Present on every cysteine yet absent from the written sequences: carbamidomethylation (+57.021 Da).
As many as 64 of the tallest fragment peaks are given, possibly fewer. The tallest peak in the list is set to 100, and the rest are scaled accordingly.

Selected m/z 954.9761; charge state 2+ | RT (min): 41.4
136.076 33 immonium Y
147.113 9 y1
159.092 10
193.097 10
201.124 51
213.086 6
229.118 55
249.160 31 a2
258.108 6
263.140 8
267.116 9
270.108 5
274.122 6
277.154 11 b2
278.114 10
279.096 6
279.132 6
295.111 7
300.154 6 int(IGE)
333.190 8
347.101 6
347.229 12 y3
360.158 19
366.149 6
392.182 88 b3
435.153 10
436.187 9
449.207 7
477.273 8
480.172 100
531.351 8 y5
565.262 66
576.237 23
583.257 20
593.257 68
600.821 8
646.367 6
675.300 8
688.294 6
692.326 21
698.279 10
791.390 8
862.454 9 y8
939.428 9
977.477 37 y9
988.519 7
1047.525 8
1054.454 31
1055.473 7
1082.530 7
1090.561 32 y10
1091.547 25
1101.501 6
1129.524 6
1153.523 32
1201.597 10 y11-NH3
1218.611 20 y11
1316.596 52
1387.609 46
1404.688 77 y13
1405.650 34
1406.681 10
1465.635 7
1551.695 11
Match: LYDIGEQLDSEDLASLK, very high
Modified residues: none; Formula: C83H133N19O32; Calculated monoisotopic mass: 1907.9364 Da; Error: +0.7 ppm; Source protein: Caspase-8 (CASP8, Q14790); Location: 7-23; Taxon: Homo sapiens

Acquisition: Species of origin: Homo sapiens. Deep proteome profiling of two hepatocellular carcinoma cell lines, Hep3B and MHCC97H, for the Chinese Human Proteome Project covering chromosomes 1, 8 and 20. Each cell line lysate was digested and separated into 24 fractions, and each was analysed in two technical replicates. Sample details: run type: fraction series; strain: Hep3B; material: cells; health: hepatocellular carcinoma; method: Q Exactive, data-dependent LC-MS/MS; fraction: fraction 2. Precursors were fragmented using HCD.